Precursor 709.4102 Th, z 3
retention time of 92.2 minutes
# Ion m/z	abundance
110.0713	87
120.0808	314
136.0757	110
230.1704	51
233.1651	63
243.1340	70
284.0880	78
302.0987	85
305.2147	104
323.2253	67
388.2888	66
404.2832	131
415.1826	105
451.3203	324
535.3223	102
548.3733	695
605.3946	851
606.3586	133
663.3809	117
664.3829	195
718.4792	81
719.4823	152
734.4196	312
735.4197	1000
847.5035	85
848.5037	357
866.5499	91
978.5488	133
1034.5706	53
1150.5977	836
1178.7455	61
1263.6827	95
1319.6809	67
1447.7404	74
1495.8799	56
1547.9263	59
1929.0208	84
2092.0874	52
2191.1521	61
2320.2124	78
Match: [TMTpro]-VMAGALEGDIFIGPK[TMTpro] (weak, 50%); else [TMTpro]-VMAGALEGDLFIGPK[TMTpro] (weak, 50%)
I/L variants: identical fragment masses.
Matched peaks, taking the likeliest candidate:
- 120.0808: imm(F)
- 243.1340: int LE
- 284.0880: int EGD-H2O
- 302.0987: int EGD
- 305.2147: whole tag
- 404.2832: b_1
- 415.1826: int LEGD
- 451.3203: y_1
- 535.3223: b_2
- 548.3733: y_2
- 605.3946: y_3
- 606.3586: b_3
- 663.3809: b_4
- 718.4792: y_4
- 734.4196: b_5
- 847.5035: b_6

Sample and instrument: Sample origin: Rattus norvegicus. Sample details: material: hippocampus; time: aged (70 weeks old at start); tmt mix: ethanol gavage and water gavage rats; fraction: 9. Protein digestion was performed with trypsin. Analysis was carried out on Q Exactive HF.